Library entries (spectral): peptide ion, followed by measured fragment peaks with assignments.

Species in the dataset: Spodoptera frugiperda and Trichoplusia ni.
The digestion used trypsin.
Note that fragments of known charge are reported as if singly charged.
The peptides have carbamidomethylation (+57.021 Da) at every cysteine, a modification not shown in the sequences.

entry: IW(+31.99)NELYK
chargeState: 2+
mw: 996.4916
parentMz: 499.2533
Mz: [110.072, 115.087, 120.081, 129.102, 130.050, 130.086, 131.118, 136.076, 140.071, 141.102, 143.118, 146.060, 147.113, 148.112, 158.092, 169.097, 171.113, 173.129, 174.055, 175.119, 183.055, 185.092, 185.165, 191.082, 191.118, 197.129, 199.181, 201.033, 201.124, 202.050, 213.087, 218.060, 221.128, 225.099, 226.082, 226.120, 226.155, 227.102, 227.176, 230.077, 244.093, 244.166, 267.115, 292.164, 310.176, 332.161, 333.120, 341.219, 357.176, 423.260, 445.135, 462.160, 552.307, 566.256, 575.243, 666.347, 681.284, 780.347, 785.451, 867.388, 884.414, 910.442, 911.447, 997.538]
intensity: [62, 6, 100, 62, 7, 34, 21, 49, 11, 10, 29, 15, 55, 7, 6, 6, 16, 10, 44, 40, 13, 8, 8, 6, 15, 7, 10, 6, 6, 7, 6, 11, 7, 10, 7, 6, 9, 7, 6, 5, 25, 27, 7, 6, 40, 8, 14, 21, 23, 16, 10, 30, 6, 11, 11, 21, 10, 6, 7, 13, 22, 6, 19, 7]
label: [null, null, null, "y1-H2O", null, "y1-NH3", null, "Y immonium", null, null, null, null, "y1", null, null, null, null, null, null, null, null, null, null, null, null, null, null, null, null, null, null, null, null, null, null, null, null, null, null, null, null, null, null, "y2-H2O", "y2", "b2", null, null, "int(NEL)", "y3", null, "int(W(+31.99)NE)", "y4", null, "b4", "y5", null, null, null, "y6-NH3", "y6", null, null, null]
ID confidence: fairly high

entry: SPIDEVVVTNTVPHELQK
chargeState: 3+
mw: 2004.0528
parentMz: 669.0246
Mz: [110.072, 120.081, 129.103, 130.087, 133.043, 136.076, 147.113, 157.097, 157.134, 169.098, 171.113, 173.129, 175.119, 183.114, 183.149, 185.092, 185.128, 185.165, 195.113, 198.088, 201.123, 213.160, 215.139, 216.098, 218.150, 226.119, 229.093, 229.118, 233.129, 235.120, 242.150, 245.077, 261.124, 272.172, 276.065, 296.158, 298.174, 299.136, 324.154, 326.170, 343.199, 344.145, 358.159, 360.193, 361.195, 364.162, 381.214, 405.108, 413.203, 432.232, 440.250, 443.214, 477.246, 517.299, 554.284, 613.307, 622.371, 640.416, 641.315, 654.360, 724.352, 740.382, 751.411, 1166.620]
intensity: [23, 33, 57, 28, 10, 51, 44, 29, 23, 11, 9, 20, 18, 9, 12, 27, 15, 13, 26, 9, 19, 9, 12, 11, 10, 13, 13, 12, 16, 22, 12, 17, 57, 14, 11, 10, 10, 11, 14, 12, 19, 19, 9, 9, 20, 14, 10, 18, 11, 11, 33, 10, 13, 12, 11, 11, 9, 11, 15, 11, 12, 11, 100, 10]
label: ["H immonium", null, "y1-H2O", "y1-NH3", null, null, "y1", "a2", null, null, null, null, null, null, null, "b2", null, null, null, null, null, null, null, null, null, null, null, null, null, null, null, null, null, null, null, null, "b3", null, null, "int(PID)", null, "int(DEV)", "int(IDE)", null, null, "int(PHE)", null, null, "b4", null, null, "int(DEVV)", "int(PHEL)", "y4", "int(PIDEV)", null, null, null, "b6", "y5", null, "b7", "y6", "y10"]
ID confidence: high